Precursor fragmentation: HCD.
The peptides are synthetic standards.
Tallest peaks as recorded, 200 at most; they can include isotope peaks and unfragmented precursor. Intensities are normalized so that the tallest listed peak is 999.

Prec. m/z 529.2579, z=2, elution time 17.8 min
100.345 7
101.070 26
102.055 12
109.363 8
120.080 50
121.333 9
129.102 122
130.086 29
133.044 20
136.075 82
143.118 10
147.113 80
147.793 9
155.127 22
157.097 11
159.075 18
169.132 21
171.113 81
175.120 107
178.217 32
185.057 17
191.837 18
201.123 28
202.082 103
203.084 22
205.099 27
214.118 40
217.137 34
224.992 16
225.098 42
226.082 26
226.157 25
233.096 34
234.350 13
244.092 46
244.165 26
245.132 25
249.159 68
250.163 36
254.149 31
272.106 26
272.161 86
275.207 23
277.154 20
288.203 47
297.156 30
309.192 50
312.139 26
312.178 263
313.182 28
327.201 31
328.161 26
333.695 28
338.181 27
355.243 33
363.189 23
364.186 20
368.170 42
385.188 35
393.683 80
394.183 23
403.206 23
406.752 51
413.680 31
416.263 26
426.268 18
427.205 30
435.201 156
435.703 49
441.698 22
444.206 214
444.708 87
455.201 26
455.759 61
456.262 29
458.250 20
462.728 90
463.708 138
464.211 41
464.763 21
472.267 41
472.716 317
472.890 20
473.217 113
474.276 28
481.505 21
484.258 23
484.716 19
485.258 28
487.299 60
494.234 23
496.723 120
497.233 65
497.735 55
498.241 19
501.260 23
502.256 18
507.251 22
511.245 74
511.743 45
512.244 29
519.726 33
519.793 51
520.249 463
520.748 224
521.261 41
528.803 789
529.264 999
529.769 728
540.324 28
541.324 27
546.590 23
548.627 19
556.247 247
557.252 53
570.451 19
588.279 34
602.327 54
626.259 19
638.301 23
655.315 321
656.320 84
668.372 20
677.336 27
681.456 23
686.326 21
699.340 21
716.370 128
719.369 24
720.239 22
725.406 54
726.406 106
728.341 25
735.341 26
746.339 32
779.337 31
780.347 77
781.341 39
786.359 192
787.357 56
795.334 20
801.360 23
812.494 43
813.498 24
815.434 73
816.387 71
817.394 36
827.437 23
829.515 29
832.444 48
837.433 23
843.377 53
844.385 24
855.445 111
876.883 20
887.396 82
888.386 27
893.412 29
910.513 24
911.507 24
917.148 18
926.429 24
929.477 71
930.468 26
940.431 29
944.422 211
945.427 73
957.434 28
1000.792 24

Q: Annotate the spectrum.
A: 175.12 -> y1; 312.18 -> y2; 427.21 -> y3; 556.25 -> y4; 655.32 -> y5; 328.16 -> y5(2+); 786.36 -> y6; 393.68 -> y6(2+); 887.40 -> y7; 444.21 -> y7(2+); 944.42 -> y8; 472.72 -> y8(2+); 171.11 -> b2; 272.16 -> b3; 403.21 -> b4; 746.34 -> b7; 435.20 -> y7-18(2+); 463.71 -> y8-18(2+); 254.15 -> b3-18; 385.19 -> b4-18; 484.26 -> b5-18; 143.12 -> a2; 244.17 -> a3; 520.25 -> p-18(2+); 159.08 -> int. GT; 205.10 -> int. TM-28; 233.10 -> int. TM; 102.06 -> E immonium; 313.18 -> y2 13C; 394.18 -> y6(2+) 13C; 435.70 -> y7-18(2+) 13C; 444.71 -> y7(2+) 13C; 464.21 -> y8-18(2+) 13C; 473.22 -> y8(2+) 13C; 520.75 -> p-18(2+) 13C; 557.25 -> y4 13C; 656.32 -> y5 13C; 787.36 -> y6 13C; 945.43 -> y8 13C

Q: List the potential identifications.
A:
1. IGTMVEDHR, probability 0.99

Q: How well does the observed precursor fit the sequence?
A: Calculation gives m/z 529.2584, hence an error of -0.9 ppm.

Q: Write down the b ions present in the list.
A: b2, b3, b4 and b7.

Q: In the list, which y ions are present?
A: y1, y2, y3, y4, y5, y6, y7 and y8.